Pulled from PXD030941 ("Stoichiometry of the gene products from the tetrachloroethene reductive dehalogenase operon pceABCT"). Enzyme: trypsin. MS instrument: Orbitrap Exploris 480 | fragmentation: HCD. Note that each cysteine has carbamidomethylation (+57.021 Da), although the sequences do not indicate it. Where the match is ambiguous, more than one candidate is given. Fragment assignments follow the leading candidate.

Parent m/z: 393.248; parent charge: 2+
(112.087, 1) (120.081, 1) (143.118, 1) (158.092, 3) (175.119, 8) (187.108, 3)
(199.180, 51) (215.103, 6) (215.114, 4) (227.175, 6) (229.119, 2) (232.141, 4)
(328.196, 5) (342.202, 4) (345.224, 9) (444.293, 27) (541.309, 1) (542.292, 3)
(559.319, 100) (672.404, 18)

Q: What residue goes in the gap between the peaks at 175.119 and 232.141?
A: gap=57.022; residue=glycine (G); residue mass=57.021

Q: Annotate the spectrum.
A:
175.119: y1 +R
232.141: y2 +G
345.224: y3 +L
444.293: y4 +V
559.319: y5 +D
672.404: y6 +I
227.175: b2 +LI
342.202: b3 +D
158.092: y1-NH3
215.114: y2-NH3
328.196: y3-NH3
541.309: y5-H2O
542.292: y5-NH3
199.180: a2
187.108: int. DV-CO
215.103: int. DV
229.119: int. ID
112.087: immonium R-NH3

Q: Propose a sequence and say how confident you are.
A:
* LIDVLGR (prob. 99%)

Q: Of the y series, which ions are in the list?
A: y1, y2, y3, y4, y5 and y6.

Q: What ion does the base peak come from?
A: m/z 559.319 is labelled y5, which refers to the last 5 residues (DVLGR), charge 1+.

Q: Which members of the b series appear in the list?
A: b2 and b3.

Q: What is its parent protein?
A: Adenylosuccinate lyase (GQ588_05365, A0A857DIE7), residues 120 to 126.